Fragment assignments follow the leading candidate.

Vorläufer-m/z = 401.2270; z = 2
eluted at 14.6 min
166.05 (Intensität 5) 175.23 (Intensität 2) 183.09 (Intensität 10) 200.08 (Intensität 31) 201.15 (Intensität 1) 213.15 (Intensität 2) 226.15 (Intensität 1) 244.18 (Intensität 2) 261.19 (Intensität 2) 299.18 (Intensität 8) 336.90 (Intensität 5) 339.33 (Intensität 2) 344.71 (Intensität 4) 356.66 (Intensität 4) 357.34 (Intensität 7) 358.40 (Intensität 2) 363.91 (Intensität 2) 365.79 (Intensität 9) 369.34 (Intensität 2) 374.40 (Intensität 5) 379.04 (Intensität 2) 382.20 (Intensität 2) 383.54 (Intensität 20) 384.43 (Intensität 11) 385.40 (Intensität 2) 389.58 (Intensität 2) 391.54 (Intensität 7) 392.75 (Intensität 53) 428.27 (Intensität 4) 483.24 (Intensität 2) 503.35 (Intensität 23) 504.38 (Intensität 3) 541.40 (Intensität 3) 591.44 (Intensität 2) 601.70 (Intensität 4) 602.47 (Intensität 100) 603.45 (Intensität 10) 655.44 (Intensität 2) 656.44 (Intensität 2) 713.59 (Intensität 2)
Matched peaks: y2 = 261.19, y3 = 374.40, y4 = 503.35, y5 = 602.47, y6^2 = 365.79, b2 = 200.08, b3 = 299.18, b4 = 428.27, b5 = 541.40, b6 = 655.44, y2-NH3 = 244.18, b2-NH3 = 183.09, y4 iso1 = 504.38, y5 iso1 = 603.45
Potential peptides:
  AQVQ[Deamidated]LNK | 99%
Theoretical neutral mass: 800.4392 Da
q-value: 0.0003
Species: Homo sapiens
Measured neutral mass: 800.439 Da

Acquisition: Taxonomy: Homo sapiens. Sample details: strain: HEK293T; material: cells; treatment: bait: MALAT1-targeting guide RNA; method: CARPID proximity labelling, LC-MS/MS. enzyme=trypsin. MS2 resolution: low (0.5 m/z tolerance).